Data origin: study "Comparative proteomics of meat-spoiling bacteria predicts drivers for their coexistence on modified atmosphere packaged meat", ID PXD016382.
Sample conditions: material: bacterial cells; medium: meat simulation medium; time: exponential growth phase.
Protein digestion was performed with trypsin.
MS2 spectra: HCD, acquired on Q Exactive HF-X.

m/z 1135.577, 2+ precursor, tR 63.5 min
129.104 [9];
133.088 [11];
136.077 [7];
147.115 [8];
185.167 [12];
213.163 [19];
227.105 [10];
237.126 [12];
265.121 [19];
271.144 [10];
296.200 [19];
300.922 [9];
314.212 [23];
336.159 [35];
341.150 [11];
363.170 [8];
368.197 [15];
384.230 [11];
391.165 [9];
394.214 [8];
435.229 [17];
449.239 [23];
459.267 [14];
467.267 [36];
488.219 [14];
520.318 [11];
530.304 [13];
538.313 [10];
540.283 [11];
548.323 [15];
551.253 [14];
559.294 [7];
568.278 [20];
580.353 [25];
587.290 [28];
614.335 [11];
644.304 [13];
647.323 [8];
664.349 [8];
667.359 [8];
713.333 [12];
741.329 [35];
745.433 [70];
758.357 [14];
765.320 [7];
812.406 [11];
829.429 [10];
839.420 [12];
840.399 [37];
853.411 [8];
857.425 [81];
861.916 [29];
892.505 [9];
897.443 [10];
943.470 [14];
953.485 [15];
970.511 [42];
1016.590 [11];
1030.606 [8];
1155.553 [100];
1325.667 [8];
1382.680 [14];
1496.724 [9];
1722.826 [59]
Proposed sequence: LVTYAPENGGLPDFEEFMLK
Match probability: 0.50
Alternative assignments: LVTYAPENGGIPDFEEFMLK (confidence 0.50)
Neutral mass: 2269.139 Da
Fragment assignments under the best match: 1155.553 y9, 1722.826 y15, 336.159 internal TYA, 861.916 y15++, 314.212 b3, 568.278 internal PENGGL, 213.163 b2, 296.200 b3-H2O, 435.229 internal VTYA, 459.267 b4-H2O, 1382.680 y12, 943.470 y7, 530.304 b5-H2O, 185.167 a2, 341.150 internal PEN, 538.313 y4, 897.443 y16++, 1496.724 y13, 129.104 y1-H2O, 853.411 y15-NH3++, 1325.667 y11, 667.359 y5, 147.115 y1, 136.077 immonium Y, 765.320 internal PDFEEF